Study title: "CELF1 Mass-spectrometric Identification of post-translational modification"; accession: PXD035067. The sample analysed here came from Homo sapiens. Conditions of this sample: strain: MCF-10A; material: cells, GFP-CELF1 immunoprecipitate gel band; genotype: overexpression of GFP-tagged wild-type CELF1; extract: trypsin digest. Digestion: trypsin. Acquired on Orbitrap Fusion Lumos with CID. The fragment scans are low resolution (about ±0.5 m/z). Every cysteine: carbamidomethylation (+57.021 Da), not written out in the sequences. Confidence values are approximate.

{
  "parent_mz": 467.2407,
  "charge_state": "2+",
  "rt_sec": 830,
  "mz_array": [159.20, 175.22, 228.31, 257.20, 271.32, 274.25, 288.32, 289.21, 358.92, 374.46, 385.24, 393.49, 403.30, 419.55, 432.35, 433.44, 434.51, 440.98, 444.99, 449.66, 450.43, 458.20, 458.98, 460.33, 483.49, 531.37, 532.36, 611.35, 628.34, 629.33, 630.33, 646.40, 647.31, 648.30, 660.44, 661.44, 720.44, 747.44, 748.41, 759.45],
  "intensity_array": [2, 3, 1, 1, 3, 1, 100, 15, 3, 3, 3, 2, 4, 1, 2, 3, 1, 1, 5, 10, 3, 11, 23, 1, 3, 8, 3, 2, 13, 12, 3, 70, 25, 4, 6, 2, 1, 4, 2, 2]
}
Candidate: WSEKDLR [very strong]
Mods: none
Chemical formula: C41H64N12O13
Theoretical neutral mass: 932.4716 Da
Bond coverage: 4 of 6
From protein: CUGBP Elav-like family member 1 (CELF1, Q92879)
Specificity: one end was not made by the enzyme
Fragment matches: 175.22 (y1) | 271.32 (y2-NH3) | 274.25 (b2) | 288.32 (y2) | 374.46 (y6^2+) | 385.24 (b3-H2O) | 458.20 (prec-H2O^2+) | 531.37 (y4 or b4) | 628.34 (b5-H2O) | 646.40 (b5) | 647.31 (b5 iso1) | 660.44 (y5) | 661.44 (y5 iso1) | 747.44 (y6) | 748.41 (y6 iso1) | 759.45 (b6)